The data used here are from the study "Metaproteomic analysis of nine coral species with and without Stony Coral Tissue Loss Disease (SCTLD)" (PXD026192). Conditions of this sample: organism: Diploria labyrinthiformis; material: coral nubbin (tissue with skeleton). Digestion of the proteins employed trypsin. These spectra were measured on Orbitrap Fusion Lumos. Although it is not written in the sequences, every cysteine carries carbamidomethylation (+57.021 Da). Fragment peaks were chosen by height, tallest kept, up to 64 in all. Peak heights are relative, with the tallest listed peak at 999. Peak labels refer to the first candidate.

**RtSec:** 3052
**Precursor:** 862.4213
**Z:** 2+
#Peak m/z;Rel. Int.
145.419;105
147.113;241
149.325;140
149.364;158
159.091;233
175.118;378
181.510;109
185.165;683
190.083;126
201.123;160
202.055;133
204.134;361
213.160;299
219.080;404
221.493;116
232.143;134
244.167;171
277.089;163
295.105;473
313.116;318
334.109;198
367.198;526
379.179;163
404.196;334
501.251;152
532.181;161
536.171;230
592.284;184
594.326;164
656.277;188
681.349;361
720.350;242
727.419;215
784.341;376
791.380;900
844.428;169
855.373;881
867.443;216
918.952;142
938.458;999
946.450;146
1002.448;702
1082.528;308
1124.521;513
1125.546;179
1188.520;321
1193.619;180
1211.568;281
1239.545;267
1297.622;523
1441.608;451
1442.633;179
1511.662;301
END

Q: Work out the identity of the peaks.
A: {"185.17": "a2", "367.20": "y3", "204.13": "y2", "1082.53": "y9", "213.16": "b2", "1211.57": "y10", "147.11": "y1", "159.09": "imm(W)", "867.44": "y7", "594.33": "y5"}

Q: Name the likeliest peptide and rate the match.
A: VIDGQENTWSNIYGK [99%]